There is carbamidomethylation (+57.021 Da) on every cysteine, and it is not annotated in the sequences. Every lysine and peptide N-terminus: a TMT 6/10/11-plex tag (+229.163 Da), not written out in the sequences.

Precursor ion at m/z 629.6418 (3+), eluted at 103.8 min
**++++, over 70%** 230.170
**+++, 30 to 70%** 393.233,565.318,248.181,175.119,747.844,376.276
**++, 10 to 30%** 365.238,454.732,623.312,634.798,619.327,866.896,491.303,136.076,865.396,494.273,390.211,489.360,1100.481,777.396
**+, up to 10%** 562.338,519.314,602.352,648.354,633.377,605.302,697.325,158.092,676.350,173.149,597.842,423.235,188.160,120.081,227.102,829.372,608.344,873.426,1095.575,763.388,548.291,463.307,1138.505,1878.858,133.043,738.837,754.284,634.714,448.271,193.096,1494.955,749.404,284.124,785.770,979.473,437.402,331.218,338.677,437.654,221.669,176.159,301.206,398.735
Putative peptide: YPEGSSEEREAFTR (confidence 0.99)
Modified residues: only the fixed ones; Elemental formula: C78[13C]4H124N21[15N]O29; Monoisotopic mass: 1885.9009 Da; Error: +1.4 ppm; Cleavages seen: 10 of 13; Observed mass: 1885.904 Da; Order not fixed by the main ion series: P2-E3, S6-E7, F12-T13
Assigned peaks: 175.119 [y1], 423.235 [y3], 494.273 [y4], 623.312 [y5], 390.211 [y6++], 454.732 [y7++], 634.798 [y11++], 747.844 [y13++], 393.233 [b1], 619.327 [b3], 676.350 [b4], 763.388 [b5], 697.325 [b10++], 158.092 [y1-NH3], 605.302 [y5-H2O], 738.837 [y13-H2O++], 365.238 [a1], 648.354 [a4], 227.102 [int PE], 284.124 [int PEG], 120.081 [Imm-F], 136.076 [Imm-Y], 230.170 [cleaved tag]

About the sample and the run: The specimen is from Homo sapiens. Conditions of this sample: material: lung tissue; clinical group: never-smoker lung adenocarcinoma without EGFR or ALK alteration; extract: tryptic peptides, high-pH reversed-phase fraction, global proteome; fraction: 13. For digestion, trypsin was used. The spectra come from Q Exactive, and fragmentation was by HCD.